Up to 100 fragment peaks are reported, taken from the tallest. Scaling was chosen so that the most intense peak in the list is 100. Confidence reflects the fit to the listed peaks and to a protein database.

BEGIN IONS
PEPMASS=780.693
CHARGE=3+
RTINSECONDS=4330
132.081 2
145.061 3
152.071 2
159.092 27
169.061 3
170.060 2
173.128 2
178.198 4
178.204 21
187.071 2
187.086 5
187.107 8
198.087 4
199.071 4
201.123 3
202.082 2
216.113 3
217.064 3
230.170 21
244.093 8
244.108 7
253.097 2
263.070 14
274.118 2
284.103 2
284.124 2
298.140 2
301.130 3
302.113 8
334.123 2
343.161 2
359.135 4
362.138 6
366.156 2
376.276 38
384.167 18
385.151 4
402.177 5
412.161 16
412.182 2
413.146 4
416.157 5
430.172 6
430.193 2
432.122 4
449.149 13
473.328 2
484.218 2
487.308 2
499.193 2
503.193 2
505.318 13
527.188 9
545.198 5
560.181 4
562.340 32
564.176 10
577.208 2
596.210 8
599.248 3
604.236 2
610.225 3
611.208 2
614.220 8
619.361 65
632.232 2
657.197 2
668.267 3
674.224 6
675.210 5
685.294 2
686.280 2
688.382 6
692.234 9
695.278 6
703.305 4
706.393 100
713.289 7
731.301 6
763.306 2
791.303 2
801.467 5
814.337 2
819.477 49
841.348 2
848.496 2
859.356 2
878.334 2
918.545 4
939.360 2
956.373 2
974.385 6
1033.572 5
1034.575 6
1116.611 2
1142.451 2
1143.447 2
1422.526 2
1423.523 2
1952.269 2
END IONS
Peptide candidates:
1. EGGWDSVQDWM[Oxidation]DVLSGGEK[TMT6plex] (0.99)
PTMs: oxidation on M11 and a TMT 6/10/11-plex tag on K19 | Matched intensity: 78% | Precursor neutral mass: 2339.057 Da | Residues whose order the peaks leave open: E1-G2, W10-M11
What each peak is: y1 = 376.28; y2 = 505.32; y3 = 562.34; y4 = 619.36; y5 = 706.39; y6 = 819.48; y7 = 918.55; y8 = 1033.57; b2 = 187.07; b3 = 244.09; b4 = 430.17; b5 = 545.20; b6 = 632.23; b7 = 731.30; b8 = 859.36; b9 = 974.39; b12 = 1422.53; y2-H2O = 487.31; y5-H2O = 688.38; y6-H2O = 801.47; y9-CH4SO = 1116.61; b2-H2O = 169.06; b4-H2O = 412.16; b5-H2O = 527.19; b6-H2O = 614.22; b7-H2O = 713.29; b8-H2O = 841.35; b9-H2O = 956.37; b10-H2O = 1142.45; b10-NH3 = 1143.45; a4 = 402.18; a6 = 604.24; a7 = 703.31; int. SG = 145.06; int. LS-CO = 173.13; int. SV = 187.11; int. LS = 201.12; int. SGG = 202.08; int. GW-CO = 216.11; int. GW = 244.11; int. M[Oxidation]D = 263.07; int. WD-CO = 274.12; int. GGW = 301.13; int. WD = 302.11; int. WM[Oxidation] = 334.12; int. VQD = 343.16; int. GWD = 359.14; int. M[Oxidation]DV = 362.14; int. GGWD = 416.16; int. DSVQ = 430.19; int. DWM[Oxidation] = 449.15; int. DWM[Oxidation]D = 564.18; int. QDWM[Oxidation] = 577.21; immonium W = 159.09; intact tag = 230.17; y8 isotope = 1034.58; b12 isotope = 1423.52

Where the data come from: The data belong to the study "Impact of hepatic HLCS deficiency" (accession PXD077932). Sample origin: Mus musculus. The protease used was trypsin. Fragment spectra were generated by HCD and measured on Orbitrap Fusion Lumos.